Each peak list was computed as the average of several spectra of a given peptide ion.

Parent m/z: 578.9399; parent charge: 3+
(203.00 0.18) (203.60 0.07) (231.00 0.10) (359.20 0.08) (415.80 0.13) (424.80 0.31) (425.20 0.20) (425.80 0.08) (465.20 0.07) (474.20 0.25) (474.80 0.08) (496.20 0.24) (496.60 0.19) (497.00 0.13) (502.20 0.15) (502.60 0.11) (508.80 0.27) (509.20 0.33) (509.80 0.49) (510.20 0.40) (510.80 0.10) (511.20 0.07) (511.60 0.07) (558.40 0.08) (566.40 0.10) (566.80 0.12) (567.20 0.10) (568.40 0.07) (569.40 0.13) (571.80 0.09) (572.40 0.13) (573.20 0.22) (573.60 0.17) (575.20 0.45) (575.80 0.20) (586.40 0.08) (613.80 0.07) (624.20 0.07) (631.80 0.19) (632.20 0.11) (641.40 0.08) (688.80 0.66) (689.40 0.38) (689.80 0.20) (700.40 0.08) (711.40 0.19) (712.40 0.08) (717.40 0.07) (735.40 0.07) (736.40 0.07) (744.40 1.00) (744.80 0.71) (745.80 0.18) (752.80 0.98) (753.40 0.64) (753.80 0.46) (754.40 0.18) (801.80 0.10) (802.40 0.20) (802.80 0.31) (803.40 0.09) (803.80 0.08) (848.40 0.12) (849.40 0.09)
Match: MVQNLMAVHSDYGNR, probability 99%
Mods: none; Calculated monoisotopic mass: 1733.7978 Da; Share of listed intensity explained: 40%; Source protein: Catalase (cat, Q9PT92); Stretches of unproven order: Y12-R15
Ions assigned:
- 203.00: a2
- 231.00: b2
- 359.20: b3
- 424.80: y7++
- 465.20: y8-H2O++
- 474.20: y8++
- 509.20: y4
- 509.80: y9++
- 573.20: precursor-H2O+++
- 575.20: y10++
- 586.40: b5
- 613.80: b11++
- 624.20: y5
- 631.80: y11++
- 688.80: y12++
- 700.40: b6-NH3
- 711.40: y6
- 712.40: y6 13C
- 717.40: b6
- 752.80: y13++
- 802.80: y14++
- 848.40: y7

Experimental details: The material is from Danio rerio. Fragmentation was done with CID. Expect fragment mass errors of up to 0.5 m/z.